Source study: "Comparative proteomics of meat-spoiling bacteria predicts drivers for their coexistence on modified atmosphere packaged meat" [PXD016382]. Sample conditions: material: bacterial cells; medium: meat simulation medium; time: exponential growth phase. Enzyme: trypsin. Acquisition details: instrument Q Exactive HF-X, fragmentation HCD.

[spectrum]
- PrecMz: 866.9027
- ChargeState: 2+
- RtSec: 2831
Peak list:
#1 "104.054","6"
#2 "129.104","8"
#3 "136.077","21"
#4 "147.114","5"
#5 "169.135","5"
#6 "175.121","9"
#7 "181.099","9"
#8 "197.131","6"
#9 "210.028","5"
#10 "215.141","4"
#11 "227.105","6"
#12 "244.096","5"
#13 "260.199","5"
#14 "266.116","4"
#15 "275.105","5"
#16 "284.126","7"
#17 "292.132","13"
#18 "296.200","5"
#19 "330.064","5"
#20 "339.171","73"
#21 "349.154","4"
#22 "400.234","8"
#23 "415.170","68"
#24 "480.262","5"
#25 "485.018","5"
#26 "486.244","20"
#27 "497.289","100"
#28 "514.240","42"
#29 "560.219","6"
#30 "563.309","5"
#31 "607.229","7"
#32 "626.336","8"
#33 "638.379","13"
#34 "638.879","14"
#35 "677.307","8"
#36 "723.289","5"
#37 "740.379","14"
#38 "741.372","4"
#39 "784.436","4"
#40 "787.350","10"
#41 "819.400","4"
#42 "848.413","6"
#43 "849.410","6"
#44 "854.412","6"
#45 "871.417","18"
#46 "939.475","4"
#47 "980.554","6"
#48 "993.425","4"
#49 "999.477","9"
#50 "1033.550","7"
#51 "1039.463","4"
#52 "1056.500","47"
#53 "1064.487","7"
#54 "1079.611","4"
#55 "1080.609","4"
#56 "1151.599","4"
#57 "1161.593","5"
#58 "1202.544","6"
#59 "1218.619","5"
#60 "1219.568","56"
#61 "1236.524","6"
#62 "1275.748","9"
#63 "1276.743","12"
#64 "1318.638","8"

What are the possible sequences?
(pyro)-QTAMVYGQMNEPPGAR (99%)

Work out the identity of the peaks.
104.05,imm M
136.08,imm Y
175.12,y1
227.11,internal-EP
244.10,internal-NE
266.12,b3-H2O
284.13,b3
349.15,internal-YGQ
400.23,y4
415.17,b4
480.26,y5-NH3
486.24,a5
497.29,y5
514.24,b5
626.34,y6
677.31,b6
740.38,y7
871.42,y8
993.43,b9
999.48,y9
1039.46,y10-NH3
1056.50,y10
1202.54,y11-NH3
1219.57,y11
1236.52,b11
1318.64,y12